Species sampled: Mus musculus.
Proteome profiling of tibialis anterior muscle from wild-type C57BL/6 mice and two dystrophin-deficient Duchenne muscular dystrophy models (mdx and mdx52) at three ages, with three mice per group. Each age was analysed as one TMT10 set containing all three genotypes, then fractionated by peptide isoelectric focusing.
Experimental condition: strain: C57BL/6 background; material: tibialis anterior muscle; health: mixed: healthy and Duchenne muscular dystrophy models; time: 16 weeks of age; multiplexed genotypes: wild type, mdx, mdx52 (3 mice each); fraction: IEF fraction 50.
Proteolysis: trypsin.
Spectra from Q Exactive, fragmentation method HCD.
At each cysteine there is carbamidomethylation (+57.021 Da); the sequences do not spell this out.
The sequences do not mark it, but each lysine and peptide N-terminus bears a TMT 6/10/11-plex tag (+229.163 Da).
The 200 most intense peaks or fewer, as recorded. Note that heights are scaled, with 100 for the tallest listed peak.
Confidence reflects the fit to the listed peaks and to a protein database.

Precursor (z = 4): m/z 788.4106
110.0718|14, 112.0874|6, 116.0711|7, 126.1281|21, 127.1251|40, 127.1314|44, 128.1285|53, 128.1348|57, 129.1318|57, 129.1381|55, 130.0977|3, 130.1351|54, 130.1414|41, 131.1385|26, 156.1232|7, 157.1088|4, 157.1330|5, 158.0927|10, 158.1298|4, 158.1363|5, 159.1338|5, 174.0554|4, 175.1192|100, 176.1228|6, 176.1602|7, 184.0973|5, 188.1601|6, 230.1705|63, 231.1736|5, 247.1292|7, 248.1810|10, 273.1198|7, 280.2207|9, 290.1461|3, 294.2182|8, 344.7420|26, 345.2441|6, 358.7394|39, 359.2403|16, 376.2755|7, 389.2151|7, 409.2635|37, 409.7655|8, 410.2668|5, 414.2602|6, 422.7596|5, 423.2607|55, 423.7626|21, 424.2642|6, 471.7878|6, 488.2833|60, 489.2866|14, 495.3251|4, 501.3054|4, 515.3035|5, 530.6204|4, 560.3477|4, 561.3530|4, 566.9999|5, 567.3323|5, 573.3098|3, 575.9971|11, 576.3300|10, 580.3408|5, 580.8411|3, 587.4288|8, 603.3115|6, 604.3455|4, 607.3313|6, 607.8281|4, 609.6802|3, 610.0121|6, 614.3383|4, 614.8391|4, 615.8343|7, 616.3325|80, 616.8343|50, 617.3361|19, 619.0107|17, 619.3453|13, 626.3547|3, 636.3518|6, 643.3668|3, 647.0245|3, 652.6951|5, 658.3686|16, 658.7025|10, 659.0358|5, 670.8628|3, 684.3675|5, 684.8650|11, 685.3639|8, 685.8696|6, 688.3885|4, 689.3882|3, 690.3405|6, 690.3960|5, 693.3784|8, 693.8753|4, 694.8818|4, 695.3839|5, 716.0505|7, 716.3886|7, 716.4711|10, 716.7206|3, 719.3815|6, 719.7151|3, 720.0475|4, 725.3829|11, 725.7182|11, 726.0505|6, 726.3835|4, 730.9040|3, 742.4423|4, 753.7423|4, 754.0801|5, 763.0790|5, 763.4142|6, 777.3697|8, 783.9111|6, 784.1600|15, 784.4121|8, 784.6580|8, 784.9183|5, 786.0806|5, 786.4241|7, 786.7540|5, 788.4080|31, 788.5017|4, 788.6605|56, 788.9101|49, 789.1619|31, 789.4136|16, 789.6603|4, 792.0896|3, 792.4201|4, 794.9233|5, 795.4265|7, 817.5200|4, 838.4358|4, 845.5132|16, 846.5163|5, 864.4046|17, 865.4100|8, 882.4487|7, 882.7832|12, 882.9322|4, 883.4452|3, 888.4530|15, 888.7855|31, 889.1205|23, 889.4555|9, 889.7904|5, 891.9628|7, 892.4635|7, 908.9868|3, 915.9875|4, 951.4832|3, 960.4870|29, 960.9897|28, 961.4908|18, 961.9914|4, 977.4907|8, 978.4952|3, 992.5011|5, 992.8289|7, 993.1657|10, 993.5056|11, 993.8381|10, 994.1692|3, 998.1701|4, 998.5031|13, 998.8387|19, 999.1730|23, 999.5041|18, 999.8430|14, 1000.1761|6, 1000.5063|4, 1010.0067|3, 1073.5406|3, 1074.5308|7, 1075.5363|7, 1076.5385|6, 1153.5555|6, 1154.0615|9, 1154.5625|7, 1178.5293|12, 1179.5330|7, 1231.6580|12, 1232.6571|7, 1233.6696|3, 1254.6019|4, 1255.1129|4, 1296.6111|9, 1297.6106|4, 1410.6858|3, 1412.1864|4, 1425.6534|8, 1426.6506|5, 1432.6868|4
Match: KEEPSSDHKETW[Dioxidation]LSSSDVVDR (0.90)
Modifications: dioxidation on W12 | Elemental formula: C126[13C]12H219N32[15N]3O48 | Theoretical neutral mass: 3149.6085 Da | Precursor mass error: +1.5 ppm | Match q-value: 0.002 | Protein: Cardiomyopathy-associated protein 5 (Cmya5, Q70KF4) | Position in protein: 2155-2175 | Measured neutral mass: 3149.613 Da
Annotated peaks: 110.0718 Imm-H; 112.0874 Imm-R-NH3; 126.1281 reporter; 127.1251 reporter; 127.1314 reporter; 128.1285 reporter; 128.1348 reporter; 129.1318 reporter; 129.1381 reporter; 130.1351 reporter; 130.1414 reporter; 131.1385 reporter; 157.1088 y1-H2O; 158.0927 y1-NH3; 175.1192 y1; 176.1228 y1 iso1; 230.1705 whole tag; 231.1736 whole tag iso1; 273.1198 y2-NH3; 290.1461 y2; 294.2182 b1++; 358.7394 b2++; 359.2403 b2++ iso1; 389.2151 y3; 414.2602 b3-H2O++; 423.2607 b3++; 423.7626 b3++ iso1; 424.2642 b3++ iso2; 471.7878 b4++; 488.2833 y4; 489.2866 y4 iso1; 495.3251 int HK; 515.3035 b5++; 575.9971 b9+++; 576.3300 b9+++ iso1; 587.4288 b1; 603.3115 y5; 607.3313 b7-H2O++; 607.8281 b7-H2O++ iso1; 616.3325 b7++; 616.8343 b7++ iso1; 617.3361 b7++ iso2; 619.0107 b10+++; 619.3453 b10+++ iso1; 652.6951 b11+++; 684.8650 b8++; 685.3639 b8++ iso1; 685.8696 b8++ iso2; 690.3405 y6; 716.4711 b2; 725.3829 b12+++; 725.7182 b12+++ iso1; 726.0505 b12+++ iso2; 726.3835 b12+++ iso3; 763.0790 b13+++; 763.4142 b13+++ iso1; 777.3697 y7; 783.9111 precursor-H2O++++; 784.1600 precursor-NH3++++; 784.4121 precursor-NH3++++ iso1; 784.6580 precursor-NH3++++ iso2; 788.4080 precursor++++; 788.6605 precursor++++ iso1; 788.9101 precursor++++ iso2; 789.1619 precursor++++ iso3; 792.0896 b14+++; 792.4201 b14+++ iso1; 817.5200 a3; 845.5132 b3; 846.5163 b3 iso1; 864.4046 y8; 865.4100 y8 iso1; 888.4530 b17+++; 888.7855 b17+++ iso1; 889.1205 b17+++ iso2; 889.4555 b17+++ iso3; 891.9628 y13++; 892.4635 y13++ iso1; 951.4832 y14-H2O++; 960.4870 y14++; 960.9897 y14++ iso1; 961.4908 y14++ iso2; 961.9914 y14++ iso3; 977.4907 y9; 978.4952 y9 iso1; 1153.5555 y18++; 1154.0615 y18++ iso1; 1154.5625 y18++ iso2; 1178.5293 y10-NH3; 1179.5330 y10-NH3 iso1; 1231.6580 b7; 1232.6571 b7 iso1; 1233.6696 b7 iso2; 1296.6111 y11; 1297.6106 y11 iso1; 1425.6534 y12; 1426.6506 y12 iso1